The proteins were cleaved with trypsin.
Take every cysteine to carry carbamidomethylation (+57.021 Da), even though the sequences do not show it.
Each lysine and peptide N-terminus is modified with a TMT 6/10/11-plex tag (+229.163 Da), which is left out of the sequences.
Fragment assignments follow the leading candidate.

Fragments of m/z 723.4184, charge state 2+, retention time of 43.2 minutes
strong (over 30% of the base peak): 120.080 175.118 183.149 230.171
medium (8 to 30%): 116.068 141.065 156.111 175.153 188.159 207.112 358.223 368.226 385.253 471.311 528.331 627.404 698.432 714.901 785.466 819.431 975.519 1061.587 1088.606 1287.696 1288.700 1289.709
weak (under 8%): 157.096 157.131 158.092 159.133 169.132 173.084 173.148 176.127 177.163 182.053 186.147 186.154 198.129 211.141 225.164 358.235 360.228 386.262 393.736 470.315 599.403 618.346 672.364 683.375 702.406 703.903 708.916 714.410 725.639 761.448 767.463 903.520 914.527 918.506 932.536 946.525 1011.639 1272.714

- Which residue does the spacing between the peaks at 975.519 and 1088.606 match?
  The observed gap, 113.087, agrees with the residue mass of leucine or isoleucine (L/I), 113.084.

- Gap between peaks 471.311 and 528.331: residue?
  A difference of 57.020 is observed; it matches glycine (G), residue mass 57.021.

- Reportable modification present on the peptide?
  No, none.

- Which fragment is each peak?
  175.118 y1 +R; 385.253 y3 +PL; 819.431 y7; 918.506 y8 +V; 975.519 y9 +G; 1088.606 y10 +L; 358.223 b1 +Q; 471.311 b2 +L; 528.331 b3 +G; 627.404 b4 +V; 698.432 b5 +A; 785.466 b6 +S; 932.536 b7 +F; 1061.587 b8 +E; 158.092 y1-NH3; 368.226 y3-NH3; 767.463 b6-H2O; 914.527 b7-H2O; 599.403 a4; 714.410 parent-H2O 2+; 714.901 parent-NH3 2+; 157.096 int GV; 183.149 int PL-CO; 211.141 int PL; 120.080 F immonium; 230.171 cleaved tag

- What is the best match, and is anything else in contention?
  {"QLGVASFEPLR": "99%"}

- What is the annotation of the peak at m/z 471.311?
  The peak at m/z 471.311 comes from b2, that is, the first 2 residues (QL), charge 1+.

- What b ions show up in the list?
  b1, b2, b3, b4, b5, b6, b7 and b8.